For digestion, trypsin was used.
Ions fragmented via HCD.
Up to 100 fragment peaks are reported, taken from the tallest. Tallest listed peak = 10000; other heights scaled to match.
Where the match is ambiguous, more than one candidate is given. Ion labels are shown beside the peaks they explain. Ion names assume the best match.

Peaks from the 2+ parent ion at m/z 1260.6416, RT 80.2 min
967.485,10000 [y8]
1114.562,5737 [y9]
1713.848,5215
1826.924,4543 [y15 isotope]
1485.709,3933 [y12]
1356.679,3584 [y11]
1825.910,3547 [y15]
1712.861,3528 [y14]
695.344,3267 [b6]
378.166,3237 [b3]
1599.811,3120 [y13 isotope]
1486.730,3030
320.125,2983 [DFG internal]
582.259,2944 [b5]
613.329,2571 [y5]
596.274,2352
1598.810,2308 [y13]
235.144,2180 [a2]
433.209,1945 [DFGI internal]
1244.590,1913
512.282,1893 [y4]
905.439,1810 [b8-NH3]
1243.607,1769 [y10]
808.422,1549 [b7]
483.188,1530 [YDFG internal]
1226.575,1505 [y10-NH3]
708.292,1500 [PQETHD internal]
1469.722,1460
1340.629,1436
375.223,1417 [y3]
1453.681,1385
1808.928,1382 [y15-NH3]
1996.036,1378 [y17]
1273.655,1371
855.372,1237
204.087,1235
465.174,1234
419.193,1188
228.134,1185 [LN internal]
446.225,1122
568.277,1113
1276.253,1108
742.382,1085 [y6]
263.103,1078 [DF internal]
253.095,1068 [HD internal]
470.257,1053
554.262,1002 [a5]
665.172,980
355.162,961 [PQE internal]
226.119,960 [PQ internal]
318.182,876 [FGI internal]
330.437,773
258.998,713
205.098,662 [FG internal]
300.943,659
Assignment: VYDFGILNLELEFPQETHDLK
Estimated probability: 0.99
Chemical formula: C117H174N26O36
Error: +4.1 ppm
Matched intensity: 73%
Cleavages seen: 15 of 20
Observed mass: 2519.269 Da
Stretches of unproven order: V1-D3, P14-Q15, D19-K21